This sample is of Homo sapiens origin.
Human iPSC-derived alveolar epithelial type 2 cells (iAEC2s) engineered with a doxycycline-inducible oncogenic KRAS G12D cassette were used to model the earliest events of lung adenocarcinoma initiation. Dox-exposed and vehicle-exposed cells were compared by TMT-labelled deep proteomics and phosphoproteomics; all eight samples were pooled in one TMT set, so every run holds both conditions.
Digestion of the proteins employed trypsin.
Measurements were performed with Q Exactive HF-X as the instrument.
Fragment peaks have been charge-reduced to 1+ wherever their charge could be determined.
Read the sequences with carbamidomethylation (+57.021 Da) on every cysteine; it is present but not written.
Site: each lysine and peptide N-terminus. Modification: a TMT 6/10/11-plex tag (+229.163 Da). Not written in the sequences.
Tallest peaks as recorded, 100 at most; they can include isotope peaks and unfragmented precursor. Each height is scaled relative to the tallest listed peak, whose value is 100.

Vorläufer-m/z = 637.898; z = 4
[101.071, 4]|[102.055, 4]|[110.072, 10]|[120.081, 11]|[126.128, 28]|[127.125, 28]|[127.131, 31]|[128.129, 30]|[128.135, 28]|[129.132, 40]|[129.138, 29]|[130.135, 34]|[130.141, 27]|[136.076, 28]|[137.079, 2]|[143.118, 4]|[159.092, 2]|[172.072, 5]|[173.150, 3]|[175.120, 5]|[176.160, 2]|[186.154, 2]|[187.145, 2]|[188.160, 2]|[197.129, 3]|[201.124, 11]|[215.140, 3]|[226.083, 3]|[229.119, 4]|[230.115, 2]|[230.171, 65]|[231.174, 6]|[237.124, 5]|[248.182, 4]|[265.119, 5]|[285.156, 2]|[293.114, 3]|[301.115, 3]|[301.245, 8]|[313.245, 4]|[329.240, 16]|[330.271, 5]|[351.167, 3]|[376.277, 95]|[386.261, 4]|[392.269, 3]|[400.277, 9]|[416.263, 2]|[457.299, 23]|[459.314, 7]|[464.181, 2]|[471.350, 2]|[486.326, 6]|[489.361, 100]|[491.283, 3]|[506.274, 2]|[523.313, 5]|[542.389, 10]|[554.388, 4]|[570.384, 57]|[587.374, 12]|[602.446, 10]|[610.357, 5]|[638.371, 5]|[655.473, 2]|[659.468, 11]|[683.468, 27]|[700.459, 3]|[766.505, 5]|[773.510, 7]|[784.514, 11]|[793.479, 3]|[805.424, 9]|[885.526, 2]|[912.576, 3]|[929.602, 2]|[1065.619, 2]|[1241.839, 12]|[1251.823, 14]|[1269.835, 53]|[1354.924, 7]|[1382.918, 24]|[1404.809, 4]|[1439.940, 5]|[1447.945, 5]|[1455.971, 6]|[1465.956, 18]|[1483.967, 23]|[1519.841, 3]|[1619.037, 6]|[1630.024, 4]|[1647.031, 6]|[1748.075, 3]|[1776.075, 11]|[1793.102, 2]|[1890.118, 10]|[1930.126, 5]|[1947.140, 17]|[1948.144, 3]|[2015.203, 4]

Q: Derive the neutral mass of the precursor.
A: (m/z − 1.00728) × 4 = 2547.563 Da.

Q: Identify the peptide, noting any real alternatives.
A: VAGLLTQKLTYENGLLK, probability 0.99

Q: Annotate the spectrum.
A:
* 489.36 = y2
* 376.28 = y1
* 230.17 = tag ion
* 570.38 = b4
* 1269.84 = b8
* 129.13 = reporter
* 130.14 = reporter
* 127.13 = reporter
* 128.13 = reporter
* 129.14 = reporter
* 127.13 = reporter
* 128.14 = reporter
* 136.08 = immonium Y
* 126.13 = reporter
* 130.14 = reporter
* 683.47 = b5
* 1382.92 = b9
* 457.30 = b3
* 1483.97 = b10
* 1465.96 = b10-H2O
* 1947.14 = b14
* 329.24 = b1
* 1251.82 = b8-H2O
* 1241.84 = a8
* 587.37 = internal TQK
* 1776.08 = b12
* 659.47 = y4
* 784.51 = b6
* 1890.12 = b13
* 542.39 = a4
* 602.45 = y3
* 400.28 = b2
* 301.25 = a1
* 773.51 = y5
* 1354.92 = a9
* 1619.04 = a11
* 1455.97 = a10
* 231.17 = tag ion 13C
* 486.33 = internal QK
* 1647.03 = b11
* 766.51 = b6-H2O
* 237.12 = internal TY-CO
* 1930.13 = b14-NH3
* 265.12 = internal TY
* 172.07 = internal NG
* 102.06 = immonium E
* 101.07 = immonium Q
* 293.11 = internal YE
* 1748.08 = a12
* 215.14 = internal LT
* 1948.14 = b14 13C
* 197.13 = internal LT-H2O
* 301.12 = internal ENG
* 912.58 = b7
* 700.46 = internal LTQK
* 137.08 = immonium Y 13C
* 471.35 = y2-H2O
* 285.16 = internal NGL
* 464.18 = internal YENG
* 655.47 = a5
* 230.12 = internal TQ
* 885.53 = y6-NH3
* 1065.62 = y7
* 187.15 = internal LT-CO